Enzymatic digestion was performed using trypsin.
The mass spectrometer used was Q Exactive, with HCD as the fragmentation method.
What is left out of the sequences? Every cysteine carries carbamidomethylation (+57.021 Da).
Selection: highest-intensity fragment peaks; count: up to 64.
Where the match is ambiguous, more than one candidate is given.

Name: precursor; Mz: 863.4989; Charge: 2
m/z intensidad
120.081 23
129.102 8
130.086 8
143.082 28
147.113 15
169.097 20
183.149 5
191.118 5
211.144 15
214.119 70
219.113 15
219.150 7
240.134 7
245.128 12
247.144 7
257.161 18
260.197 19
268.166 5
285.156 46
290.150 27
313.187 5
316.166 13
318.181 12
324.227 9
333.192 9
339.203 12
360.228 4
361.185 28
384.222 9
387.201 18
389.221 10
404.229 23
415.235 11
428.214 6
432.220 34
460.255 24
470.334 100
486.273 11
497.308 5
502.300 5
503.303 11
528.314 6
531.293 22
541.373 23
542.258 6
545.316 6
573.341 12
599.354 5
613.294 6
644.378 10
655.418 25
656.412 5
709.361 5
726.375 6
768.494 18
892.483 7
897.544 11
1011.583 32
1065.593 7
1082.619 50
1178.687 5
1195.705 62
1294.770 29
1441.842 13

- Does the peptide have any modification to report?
  No, nothing to report.

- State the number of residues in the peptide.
  The peptide has 17 residues.

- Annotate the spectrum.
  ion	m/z
y1 +K	147.11
y2 +L	260.20
y4 +PL	470.33
y5 +A	541.37
y6 +N	655.42
y7 +L	768.49
y8 +E	897.54
y9 +N	1011.58
y10 +A	1082.62
y11 +L	1195.71
y12 +V	1294.77
y13 +F	1441.84
b2 +AA	143.08
b3 +A	214.12
b4 +A	285.16
b5 +F	432.22
b6 +V	531.29
b7 +L	644.38
y1-H2O	129.10
y1-NH3	130.09
y10-NH3	1065.59
y11-NH3	1178.69
a4	257.16
a5	404.23
AP internal	169.10
PL-CO internal	183.15
AF-CO internal	191.12
PL internal	211.14
AF internal	219.11
FV-CO internal	219.15
FV internal	247.14
AAF internal	290.15
AFV internal	318.18
PLL internal	324.23
FVL internal	360.23
AAAF internal	361.19
AAFV internal	389.22
LANE internal	428.21
imm(F)	120.08

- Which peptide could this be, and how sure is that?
  AAAAFVLANELNAPLLK
Estimated probability: 99%